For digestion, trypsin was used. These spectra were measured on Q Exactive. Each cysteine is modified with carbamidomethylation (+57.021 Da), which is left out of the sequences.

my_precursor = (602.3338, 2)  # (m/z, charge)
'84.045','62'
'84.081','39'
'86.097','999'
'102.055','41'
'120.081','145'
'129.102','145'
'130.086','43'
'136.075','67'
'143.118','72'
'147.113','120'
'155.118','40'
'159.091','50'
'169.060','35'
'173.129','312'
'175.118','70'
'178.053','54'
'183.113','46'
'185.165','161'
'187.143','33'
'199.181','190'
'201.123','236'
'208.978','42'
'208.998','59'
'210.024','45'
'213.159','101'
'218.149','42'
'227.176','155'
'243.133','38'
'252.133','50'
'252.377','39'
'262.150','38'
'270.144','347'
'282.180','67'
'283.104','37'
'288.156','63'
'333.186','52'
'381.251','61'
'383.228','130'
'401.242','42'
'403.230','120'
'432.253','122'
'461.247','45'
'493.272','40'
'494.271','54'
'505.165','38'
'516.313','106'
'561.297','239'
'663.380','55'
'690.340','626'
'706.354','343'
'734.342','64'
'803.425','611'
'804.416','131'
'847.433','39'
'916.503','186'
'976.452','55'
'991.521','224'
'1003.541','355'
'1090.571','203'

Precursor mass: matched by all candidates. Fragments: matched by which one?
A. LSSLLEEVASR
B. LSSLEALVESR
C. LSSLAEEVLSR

Select A (LSSLLEEVASR).

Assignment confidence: secure
Fragment assignments:
84.05: imm(E-H2O)
86.10: imm(L/I)
102.06: imm(E)
173.13: a2
175.12: y1
183.11: b2-H2O
199.18: int(LL-CO)
201.12: b2
227.18: int(LL)
243.13: int(LE)
262.15: y2
270.14: b3-H2O
288.16: b3
333.19: y3
383.23: b4-H2O
401.24: b4
432.25: y4
493.27: y9-H2O^2+
561.30: y5
690.34: y6
803.43: y7
916.50: y8
1003.54: y9
1090.57: y10